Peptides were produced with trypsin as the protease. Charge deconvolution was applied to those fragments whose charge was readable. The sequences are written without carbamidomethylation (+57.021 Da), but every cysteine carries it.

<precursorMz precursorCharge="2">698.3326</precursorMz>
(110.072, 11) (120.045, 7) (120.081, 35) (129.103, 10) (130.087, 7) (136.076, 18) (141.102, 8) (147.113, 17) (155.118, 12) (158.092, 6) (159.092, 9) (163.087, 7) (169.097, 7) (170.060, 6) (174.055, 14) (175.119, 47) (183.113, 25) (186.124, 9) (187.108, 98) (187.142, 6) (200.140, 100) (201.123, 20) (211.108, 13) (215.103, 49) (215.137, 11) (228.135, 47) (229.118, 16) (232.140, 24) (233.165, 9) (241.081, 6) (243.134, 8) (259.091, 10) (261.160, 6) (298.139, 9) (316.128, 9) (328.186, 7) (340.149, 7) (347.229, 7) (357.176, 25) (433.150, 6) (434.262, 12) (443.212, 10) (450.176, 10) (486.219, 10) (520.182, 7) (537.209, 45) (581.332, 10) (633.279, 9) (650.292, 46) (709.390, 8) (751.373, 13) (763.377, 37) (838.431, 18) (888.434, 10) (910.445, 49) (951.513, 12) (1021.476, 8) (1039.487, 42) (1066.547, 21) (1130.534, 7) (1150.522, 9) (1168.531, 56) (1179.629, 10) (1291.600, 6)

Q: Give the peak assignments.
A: 120.08 is immonium F, 158.09 is y1-NH3, 175.12 is y1, 183.11 is int LS-H2O, 200.14 is a2, 201.12 is int LS, 211.11 is b2-NH3, 215.14 is int LE-CO, 228.14 is b2, 233.17 is int FL-CO, 241.08 is int EE-H2O, 243.13 is int LE, 259.09 is int EE, 261.16 is int FL, 340.15 is b3-NH3, 357.18 is b3, 433.15 is y3-NH3, 450.18 is y3, 486.22 is b4, 520.18 is y4-NH3, 537.21 is y4, 650.29 is y5, 763.38 is y6, 910.45 is y7, 1021.48 is y8-H2O, 1039.49 is y8, 1150.52 is y9-H2O, 1168.53 is y9

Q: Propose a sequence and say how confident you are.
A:
- NLEEFLLSCDR	0.99

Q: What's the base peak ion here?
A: m/z 200.140 is labelled a2, which refers to the first 2 residues (NL), charge 1+, minus CO.

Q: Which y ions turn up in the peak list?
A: y1, y3, y4, y5, y6, y7, y8 and y9.

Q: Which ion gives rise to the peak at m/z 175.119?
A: m/z 175.119 = y1; the last residue (R), charge 1+.